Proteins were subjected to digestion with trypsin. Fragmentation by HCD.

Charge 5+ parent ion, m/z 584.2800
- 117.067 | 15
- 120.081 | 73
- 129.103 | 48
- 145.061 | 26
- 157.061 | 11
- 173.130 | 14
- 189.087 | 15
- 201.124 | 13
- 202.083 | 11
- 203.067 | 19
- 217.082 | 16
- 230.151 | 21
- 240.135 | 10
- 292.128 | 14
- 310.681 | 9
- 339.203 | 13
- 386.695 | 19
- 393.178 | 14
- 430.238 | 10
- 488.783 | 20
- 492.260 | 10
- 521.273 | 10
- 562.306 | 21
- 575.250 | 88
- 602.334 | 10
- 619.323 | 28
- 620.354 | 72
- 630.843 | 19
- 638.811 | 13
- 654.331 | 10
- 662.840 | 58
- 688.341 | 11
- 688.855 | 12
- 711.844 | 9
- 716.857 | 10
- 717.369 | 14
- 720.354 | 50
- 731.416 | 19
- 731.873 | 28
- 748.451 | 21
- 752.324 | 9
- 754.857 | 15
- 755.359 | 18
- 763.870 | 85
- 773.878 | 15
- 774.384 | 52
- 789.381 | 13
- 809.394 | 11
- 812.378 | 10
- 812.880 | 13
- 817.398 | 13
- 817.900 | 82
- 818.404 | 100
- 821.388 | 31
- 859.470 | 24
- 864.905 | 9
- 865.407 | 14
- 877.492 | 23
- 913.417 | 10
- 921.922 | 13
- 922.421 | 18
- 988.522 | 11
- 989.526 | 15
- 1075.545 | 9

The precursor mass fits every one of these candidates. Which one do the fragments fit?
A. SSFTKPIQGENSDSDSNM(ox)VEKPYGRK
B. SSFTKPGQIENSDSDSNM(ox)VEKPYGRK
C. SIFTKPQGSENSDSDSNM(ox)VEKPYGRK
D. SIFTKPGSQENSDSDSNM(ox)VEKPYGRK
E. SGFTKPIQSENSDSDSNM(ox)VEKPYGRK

Best fit: E
Matched b and y ions by option: 15 for A, 15 for B, 18 for C, 17 for D and 22 for E.

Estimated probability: 0.99
Annotated peaks:
- y5, 620.354
- y5^2, 310.681
- y6, 748.451
- y7, 877.492
- y8^2, 488.783
- y9^2, 562.306
- y10^2, 619.323
- y11^2, 662.840
- y12^2, 720.354
- y13^2, 763.870
- y14^2, 821.388
- y15^2, 864.905
- y16^2, 921.922
- b2, 145.061
- b3, 292.128
- b4, 393.178
- b5, 521.273
- b7, 731.416
- b8, 859.470
- b8^2, 430.238
- b10, 1075.545
- b12^2, 638.811
- y1-H2O, 129.103
- y11-CH4SO^2, 630.843
- y11-NH3^2, 654.331
- y12-NH3^2, 711.844
- y13-CH4SO^2, 731.873
- y13-H2O^2, 754.857
- y13-NH3^2, 755.359
- y14-CH4SO^2, 789.381
- y14-H2O^2, 812.378
- y16-NH3^2, 913.417
- a2, 117.067
- SE-CO internal, 189.087
- NS internal, 202.083
- SD internal, 203.067
- SE internal, 217.082
- TK internal, 230.151
- PIQ internal, 339.203
- immonium F, 120.081
- y14-H2O^2 isotope, 812.880
- y15^2 isotope, 865.407
- y16^2 isotope, 922.421